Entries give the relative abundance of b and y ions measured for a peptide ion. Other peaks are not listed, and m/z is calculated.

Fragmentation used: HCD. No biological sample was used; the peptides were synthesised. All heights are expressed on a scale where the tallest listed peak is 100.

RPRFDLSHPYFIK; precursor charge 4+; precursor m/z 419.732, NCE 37
336.682; 100 (b5^2+) | 505.270; 89 (b8^2+)
147.113; 46 (y1) | 337.182; 39 (b8^3+)
436.741; 33 (b7^2+) | 570.329; 24 (y4)
260.197; 22 (y2) | 334.194; 18 (y5^2+)
393.224; 14 (b6^2+) | 407.265; 12 (y3)
667.381; 8 (y5) | 672.358; 8 (b5)
254.161; 7 (b2) | 553.796; 6 (b9^2+)
635.328; 5 (b10^2+) | 872.474; 4 (b7)
785.442; 4 (b6) | 279.169; 4 (b4^2+)
410.262; 3 (b3)

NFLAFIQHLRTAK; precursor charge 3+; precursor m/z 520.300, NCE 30
592.849; 100 (y10^2+) | 649.391; 98 (y11^2+)
557.330; 32 (y9^2+) | 262.119; 18 (b2)
725.442; 13 (y6) | 853.500; 12 (y7)
375.203; 12 (b3) | 483.796; 11 (y8^2+)
722.925; 9 (y12^2+) | 588.383; 8 (y5)
147.113; 8 (y1) | 475.299; 7 (y4)
966.584; 5 (y8) | 427.254; 4 (y7^2+)
1113.653; 2 (y9) | 218.150; 1 (y2)
363.224; 1 (y6^2+) | 319.198; 1 (y3)
446.240; 1 (b4)

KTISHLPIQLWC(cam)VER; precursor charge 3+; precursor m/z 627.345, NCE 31
749.340; 100 (y5) | 862.424; 69 (y6)
563.261; 69 (y4) | 680.409; 55 (b6)
990.483; 53 (y7) | 1200.619; 39 (y9)
509.806; 35 (b9^2+) | 567.325; 34 (b5)
600.813; 29 (y9^2+) | 389.235; 27 (b7^2+)
445.777; 21 (b8^2+) | 566.348; 18 (b10^2+)
175.119; 17 (y1) | 403.230; 16 (y3)
890.546; 14 (b8) | 340.708; 11 (b6^2+)
1103.567; 10 (y8) | 375.174; 10 (y5^2+)
876.467; 9 (y14^2+) | 1018.604; 9 (b9)
304.162; 8 (y2) | 284.166; 7 (b5^2+)
1131.688; 7 (b10) | 657.355; 5 (y10^2+)
769.401; 4 (y12^2+) | 1313.703; 4 (y10)
825.943; 3 (y13^2+) | 725.885; 3 (y11^2+)
431.716; 3 (y6^2+) | 777.462; 2 (b7)
659.388; 2 (b11^2+) | 430.266; 2 (b4)
282.134; 2 (y4^2+) | 343.234; 2 (b3)
230.150; 2 (b2) | 495.745; 2 (y7^2+)
739.403; 1 (b12^2+)

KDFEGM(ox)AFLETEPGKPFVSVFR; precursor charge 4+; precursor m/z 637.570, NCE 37
851.477; 100 (y7) | 567.327; 31 (y10^2+)
795.334; 27 (b7) | 1133.647; 20 (y10)
175.119; 15 (y1) | 508.288; 14 (y4)
724.297; 13 (b6) | 942.403; 12 (b8)
577.262; 11 (b5) | 607.356; 9 (y5)
754.425; 7 (y6) | 362.652; 6 (b6^2+)
1036.594; 6 (y9) | 803.435; 5 (y14^2+)
426.242; 5 (y7^2+) | 490.290; 4 (y8^2+)
520.240; 4 (b4) | 322.187; 4 (y2)
682.372; 4 (y12^2+) | 244.129; 4 (b2)
746.893; 3 (y13^2+) | 979.572; 3 (y8)
391.198; 3 (b3) | 421.256; 3 (y3)
378.554; 2 (y10^3+)

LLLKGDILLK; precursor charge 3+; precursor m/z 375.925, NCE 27
658.413; 100 (y6) | 450.300; 98 (y8^2+)
147.113; 76 (y1) | 786.508; 74 (y7)
393.758; 68 (y7^2+) | 506.842; 58 (y9^2+)
640.403; 37 (b6) | 227.175; 30 (b2)
260.197; 25 (y2)

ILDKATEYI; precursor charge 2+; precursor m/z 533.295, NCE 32
132.102; 100 (y1) | 771.425; 60 (b7)
295.165; 59 (y2) | 839.415; 41 (y7)
952.499; 31 (y8) | 934.488; 22 (b8)
227.175; 21 (b2)

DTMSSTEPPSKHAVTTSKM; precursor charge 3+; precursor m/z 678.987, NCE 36
642.342; 100 (y12^2+) | 217.082; 51 (b2)
278.153; 21 (y2) | 844.420; 20 (y16^2+)
1283.678; 16 (y12) | 567.281; 13 (y5)
593.816; 13 (y11^2+) | 365.185; 12 (y3)
800.904; 12 (y15^2+) | 874.445; 8 (y8)
1186.625; 8 (y11) | 435.154; 7 (b4)
666.349; 7 (y6) | 737.386; 7 (y7)
150.058; 7 (y1) | 466.233; 6 (y4)
348.122; 6 (b3) | 757.388; 5 (y14^2+)
909.940; 5 (y17^2+) | 706.864; 3 (y13^2+)
1089.572; 3 (y10) | 437.726; 3 (y8^2+)
1002.540; 1 (y9) | 545.290; 1 (y10^2+)
501.774; 1 (y9^2+)